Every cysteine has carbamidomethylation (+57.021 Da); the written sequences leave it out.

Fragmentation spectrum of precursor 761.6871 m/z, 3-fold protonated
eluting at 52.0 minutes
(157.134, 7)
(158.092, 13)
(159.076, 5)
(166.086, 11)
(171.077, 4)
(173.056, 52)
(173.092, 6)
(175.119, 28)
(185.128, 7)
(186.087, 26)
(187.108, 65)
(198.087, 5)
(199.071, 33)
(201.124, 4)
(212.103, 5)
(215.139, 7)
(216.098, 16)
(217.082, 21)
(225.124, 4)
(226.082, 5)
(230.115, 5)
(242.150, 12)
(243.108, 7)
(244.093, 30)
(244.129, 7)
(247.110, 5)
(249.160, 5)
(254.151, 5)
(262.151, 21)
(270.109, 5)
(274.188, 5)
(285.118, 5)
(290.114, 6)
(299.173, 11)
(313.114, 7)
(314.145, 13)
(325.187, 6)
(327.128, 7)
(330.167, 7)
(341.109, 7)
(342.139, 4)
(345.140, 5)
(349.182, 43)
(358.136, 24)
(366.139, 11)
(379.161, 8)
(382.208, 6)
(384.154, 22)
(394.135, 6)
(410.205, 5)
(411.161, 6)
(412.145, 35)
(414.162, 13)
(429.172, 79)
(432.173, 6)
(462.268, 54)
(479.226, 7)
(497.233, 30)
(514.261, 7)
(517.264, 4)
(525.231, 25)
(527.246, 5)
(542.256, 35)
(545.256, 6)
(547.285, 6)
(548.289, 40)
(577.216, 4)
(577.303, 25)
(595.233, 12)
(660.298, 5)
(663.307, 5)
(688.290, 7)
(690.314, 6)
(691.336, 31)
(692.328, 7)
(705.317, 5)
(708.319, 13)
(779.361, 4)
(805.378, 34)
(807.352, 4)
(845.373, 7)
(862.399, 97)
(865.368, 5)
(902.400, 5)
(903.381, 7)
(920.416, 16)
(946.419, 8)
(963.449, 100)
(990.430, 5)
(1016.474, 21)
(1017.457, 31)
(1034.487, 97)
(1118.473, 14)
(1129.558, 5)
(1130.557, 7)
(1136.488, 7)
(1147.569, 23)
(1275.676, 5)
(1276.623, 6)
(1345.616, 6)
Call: N(+0.98)GANAIYSGASEIATGNNDLSSR [0.85]
Intensity explained: 72%; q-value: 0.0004; Protein: Methyl-accepting chemotaxis protein I (tsr, P02942); Species: Escherichia coli; Neutral mass: 2282.039 Da
Matched peaks: 157.134 -> internal AI-28, 158.092 -> y1-17, 159.076 -> internal AS, 173.056 -> b2, 173.092 -> internal AT, 175.119 -> y1, 185.128 -> internal AI, 186.087 -> internal AN, 199.071 -> internal SE-18, 201.124 -> internal LS, 212.103 -> internal ATG-18, 216.098 -> a3, 217.082 -> internal SE, 226.082 -> b3-18, 230.115 -> internal ATG, 243.108 -> internal GAN, 244.093 -> b3, 262.151 -> y2, 299.173 -> internal NAI, 314.145 -> internal GANA, 330.167 -> internal SEI, 341.109 -> b4-17, 345.140 -> internal GASE, 349.182 -> y3, 358.136 -> b4, 379.161 -> internal YSGA, 411.161 -> b5-18, 412.145 -> b5-17, 429.172 -> b5, 462.268 -> y4, 514.261 -> a6, 525.231 -> b6-17, 542.256 -> b6, 688.290 -> b7-17, 691.336 -> y6, 705.317 -> b7, 805.378 -> y7, 845.373 -> y8-17, 862.399 -> y8, 902.400 -> b10-18, 903.381 -> b10-17, 920.416 -> b10, 946.419 -> y9-17, 963.449 -> y9, 1016.474 -> y10-18, 1017.457 -> y10-17, 1034.487 -> y10, 1118.473 -> b12-18, 1129.558 -> y11-18, 1136.488 -> b12, 1147.569 -> y11, 1276.623 -> y12

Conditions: This one is from Escherichia coli. SLS lysis with heat and sonication, reduction, alkylation, trypsin digestion, C18 cleanup; pooled peptides split into 6 high-pH fractions for library; nanoLC C18 on Q Exactive Plus, DDA top10 for library, DIA 19 windows for samples. Proteins were cut into peptides with trypsin.